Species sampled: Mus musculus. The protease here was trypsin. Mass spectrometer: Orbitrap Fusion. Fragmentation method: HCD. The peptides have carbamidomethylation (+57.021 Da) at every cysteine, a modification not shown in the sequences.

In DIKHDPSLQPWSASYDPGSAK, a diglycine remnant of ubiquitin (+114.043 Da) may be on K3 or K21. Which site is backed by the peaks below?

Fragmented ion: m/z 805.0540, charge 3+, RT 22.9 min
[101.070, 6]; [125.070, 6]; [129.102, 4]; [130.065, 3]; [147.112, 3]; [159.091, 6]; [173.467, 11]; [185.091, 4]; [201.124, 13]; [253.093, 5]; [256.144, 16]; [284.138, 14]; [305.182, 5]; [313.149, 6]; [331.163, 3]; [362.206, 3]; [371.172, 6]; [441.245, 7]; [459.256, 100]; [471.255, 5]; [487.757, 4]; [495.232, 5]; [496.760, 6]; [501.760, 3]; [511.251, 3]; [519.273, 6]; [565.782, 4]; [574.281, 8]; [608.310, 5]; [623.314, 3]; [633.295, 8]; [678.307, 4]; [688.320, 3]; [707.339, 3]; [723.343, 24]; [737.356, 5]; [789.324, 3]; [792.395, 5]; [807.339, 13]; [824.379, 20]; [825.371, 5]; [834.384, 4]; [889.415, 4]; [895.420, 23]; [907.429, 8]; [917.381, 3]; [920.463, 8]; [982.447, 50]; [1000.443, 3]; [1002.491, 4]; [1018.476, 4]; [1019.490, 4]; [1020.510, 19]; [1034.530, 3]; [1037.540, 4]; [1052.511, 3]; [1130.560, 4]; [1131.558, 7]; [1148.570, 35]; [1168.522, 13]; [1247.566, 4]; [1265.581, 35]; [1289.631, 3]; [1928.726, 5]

Looking at y(5)+ at 459.256, y(10)+ at 982.447 and b(9)+ at 1148.570, the match is with K3, not with K21. The site is K3: DIK[+114.0429]HDPSLQPWSASYDPGSAK.

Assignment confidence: firm
Peak annotations:
y(1)+: 147.112
y(3)+: 305.182
y(4)+: 362.206
y(5)+: 459.256
y(6)+: 574.281
y(7)+: 737.356
y(8)+: 824.379
y(9)+: 895.420
y(10)+: 982.447
y(11)+: 1168.522
y(12)+: 1265.581
y(12)++: 633.295
b(3)+: 471.255
b(4)+: 608.310
b(5)+: 723.343
b(7)+: 907.429
b(8)+: 1020.510
b(9)+: 1148.570
b(10)++: 623.314
y(1)-H2O+: 129.102
y(5)-H2O+: 441.245
y(8)-NH3+: 807.339
y(12)-H2O+: 1247.566
y(13)-H2O++: 688.320
b(7)-H2O+: 889.415
b(8)-H2O+: 1002.491
b(8)-H2O++: 501.760
b(9)-H2O+: 1130.560
b(9)-NH3+: 1131.558
b(9)-H2O++: 565.782
b(11)-H2O++: 707.339
a(2)+: 201.124
internal-PS: 185.091
internal-HD: 253.093
internal-PW-CO: 256.144
internal-PW: 284.138
internal-PGSA: 313.149
internal-PWS: 371.172
internal-K[+114.0429]HD: 495.232
immonium Q: 101.070
immonium W: 159.091